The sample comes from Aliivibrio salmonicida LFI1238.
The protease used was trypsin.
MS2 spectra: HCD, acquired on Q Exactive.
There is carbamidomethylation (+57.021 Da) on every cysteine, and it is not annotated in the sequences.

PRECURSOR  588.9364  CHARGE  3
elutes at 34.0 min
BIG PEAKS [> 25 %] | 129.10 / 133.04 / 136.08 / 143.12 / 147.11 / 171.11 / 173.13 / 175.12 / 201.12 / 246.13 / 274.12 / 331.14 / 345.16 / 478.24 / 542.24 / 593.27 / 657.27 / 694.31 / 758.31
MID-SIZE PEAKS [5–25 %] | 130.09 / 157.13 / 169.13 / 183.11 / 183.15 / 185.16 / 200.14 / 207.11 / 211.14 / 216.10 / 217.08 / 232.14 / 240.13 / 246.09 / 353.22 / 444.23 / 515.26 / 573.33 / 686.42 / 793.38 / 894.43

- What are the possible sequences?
  AVCIAYETVTDYM(+15.99)GR
Certainty: 99%

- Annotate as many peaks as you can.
  133.04 immonium C(cam) | 136.08 immonium Y | 143.12 a2 | 171.11 b2 | 175.12 y1 | 232.14 y2 | 331.14 b3 | 345.16 int(CIA) | 444.23 b4 | 478.24 y4-CH4SO | 515.26 b5 | 542.24 y4 | 593.27 y5-CH4SO | 657.27 y5 | 694.31 y6-CH4SO | 758.31 y6 | 793.38 y7-CH4SO | 894.43 y8-CH4SO